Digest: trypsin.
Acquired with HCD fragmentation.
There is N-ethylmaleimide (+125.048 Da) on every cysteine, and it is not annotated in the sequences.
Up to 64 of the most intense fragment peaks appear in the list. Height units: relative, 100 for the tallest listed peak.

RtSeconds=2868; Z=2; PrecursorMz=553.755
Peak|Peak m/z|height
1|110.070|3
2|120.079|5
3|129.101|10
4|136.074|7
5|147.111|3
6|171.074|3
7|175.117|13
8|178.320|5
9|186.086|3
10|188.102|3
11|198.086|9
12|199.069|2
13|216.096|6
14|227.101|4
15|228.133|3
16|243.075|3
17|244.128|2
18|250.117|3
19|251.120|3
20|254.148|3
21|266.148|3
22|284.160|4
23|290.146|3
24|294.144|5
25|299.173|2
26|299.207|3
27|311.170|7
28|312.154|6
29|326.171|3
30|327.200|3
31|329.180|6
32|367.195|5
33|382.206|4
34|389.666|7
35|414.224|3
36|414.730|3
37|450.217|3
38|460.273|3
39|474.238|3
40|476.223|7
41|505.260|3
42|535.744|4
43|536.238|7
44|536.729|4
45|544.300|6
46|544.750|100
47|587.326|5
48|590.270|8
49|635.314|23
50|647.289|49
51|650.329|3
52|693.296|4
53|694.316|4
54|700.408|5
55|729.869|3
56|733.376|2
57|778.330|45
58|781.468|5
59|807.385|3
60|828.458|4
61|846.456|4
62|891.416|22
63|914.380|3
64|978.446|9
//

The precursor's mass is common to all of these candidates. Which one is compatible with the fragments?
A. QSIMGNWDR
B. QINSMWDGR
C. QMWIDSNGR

Candidate A. Matched b and y ion counts: 11 for A, 2 for B and 2 for C.

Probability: 99%
Explained peaks: y1 +R (175.12) | y2 +D (290.15) | y3 +W (476.22) | y4 +N (590.27) | y5 +G (647.29) | y6 +M (778.33) | y6²⁺ (389.67) | y7 +I (891.42) | y8 +S (978.45) | b2 +QS (216.10) | b3 +I (329.18) | b2-H2O (198.09) | b2-NH3 (199.07) | b3-H2O (311.17) | b3-NH3 (312.15) | b8-H2O (914.38) | a2 (188.10) | precursor-H2O²⁺ (544.75)